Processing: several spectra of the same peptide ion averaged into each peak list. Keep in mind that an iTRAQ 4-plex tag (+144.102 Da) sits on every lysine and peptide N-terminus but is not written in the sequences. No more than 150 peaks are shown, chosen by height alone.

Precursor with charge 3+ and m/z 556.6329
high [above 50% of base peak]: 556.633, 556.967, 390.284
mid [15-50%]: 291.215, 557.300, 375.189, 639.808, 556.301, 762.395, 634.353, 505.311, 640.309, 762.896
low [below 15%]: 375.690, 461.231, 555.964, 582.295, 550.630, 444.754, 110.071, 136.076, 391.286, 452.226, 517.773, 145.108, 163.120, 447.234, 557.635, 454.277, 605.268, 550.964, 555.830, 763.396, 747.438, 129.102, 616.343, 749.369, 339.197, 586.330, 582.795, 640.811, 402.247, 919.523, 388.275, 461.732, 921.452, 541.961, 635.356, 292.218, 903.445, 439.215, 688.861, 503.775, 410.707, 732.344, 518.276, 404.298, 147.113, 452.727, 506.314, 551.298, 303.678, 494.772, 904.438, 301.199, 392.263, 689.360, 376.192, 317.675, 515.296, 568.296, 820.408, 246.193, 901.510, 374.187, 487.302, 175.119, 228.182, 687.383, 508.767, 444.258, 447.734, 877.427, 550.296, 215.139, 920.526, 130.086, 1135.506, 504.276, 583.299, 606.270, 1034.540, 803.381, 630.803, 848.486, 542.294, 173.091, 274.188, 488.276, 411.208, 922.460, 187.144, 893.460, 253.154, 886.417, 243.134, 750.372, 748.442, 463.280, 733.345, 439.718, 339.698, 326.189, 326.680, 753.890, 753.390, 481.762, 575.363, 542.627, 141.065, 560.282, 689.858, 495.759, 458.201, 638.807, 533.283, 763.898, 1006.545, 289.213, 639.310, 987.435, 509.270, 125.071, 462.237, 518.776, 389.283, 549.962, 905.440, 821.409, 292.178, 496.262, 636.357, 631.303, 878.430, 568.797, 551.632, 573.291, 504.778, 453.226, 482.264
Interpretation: FGREDATLEDVK
Match probability: 99%
Not ruled out: none in contention
Molecular formula: C67[13C]6H118N18[15N]2O24
Bonds covered: 10 of 11
From protein: Multidrug resistance protein 1 (PF3D7_0523000, Q7K6A5)
Location: 1271-1282
Taxon: Plasmodium falciparum
Order not fixed by the main ion series: G2-R3
Ions assigned:
145.108: tag ion
173.091: int. AT
187.144: int. TL-CO
215.139: int. TL
243.134: int. LE
253.154: b3^2+
274.188: y1-NH3
291.215: y1
292.178: b1
292.218: y1 M+1
317.675: b4^2+
375.189: b5^2+
375.690: b5^2+ M+1
376.192: b5^2+ M+2
390.284: y2
391.286: y2 M+1
410.707: b6^2+
411.208: b6^2+ M+1
452.226: b7-H2O^2+
452.727: b7-H2O^2+ M+1
453.226: b7-H2O^2+ M+2
458.201: int. GRED
461.231: b7^2+
461.732: b7^2+ M+1
462.237: b7^2+ M+2
487.302: y3-H2O
488.276: b3-NH3
508.767: b8-H2O^2+
509.270: b8-H2O^2+ M+1
517.773: b8^2+
518.276: b8^2+ M+1
518.776: b8^2+ M+2
550.630: prec-H2O^3+
550.964: prec-H2O^3+ M+1
551.298: prec-H2O^3+ M+2
551.632: prec-H2O^3+ M+3
556.633: prec^3+
556.967: prec^3+ M+1
557.300: prec^3+ M+2
557.635: prec^3+ M+3
573.291: b9-H2O^2+
582.295: b9^2+
582.795: b9^2+ M+1
583.299: b9^2+ M+2
616.343: y4-H2O
630.803: b10-H2O^2+
631.303: b10-H2O^2+ M+1
639.808: b10^2+
640.309: b10^2+ M+1
640.811: b10^2+ M+2
688.861: y11^2+
689.360: y11^2+ M+1
689.858: y11^2+ M+2
732.344: b5-NH3
733.345: b5-NH3 M+1
747.438: y5
748.442: y5 M+1
749.369: b5
750.372: b5 M+1
803.381: b6-NH3
820.408: b6
821.409: b6 M+1
848.486: y6
893.460: a7
901.510: y7-H2O
903.445: b7-H2O
904.438: b7-H2O M+1
905.440: b7-H2O M+2
919.523: y7
920.526: y7 M+1
921.452: b7
922.460: b7 M+1
1006.545: a8
1034.540: b8

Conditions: The biological material was derived from Plasmodium falciparum. The fragments were produced by HCD.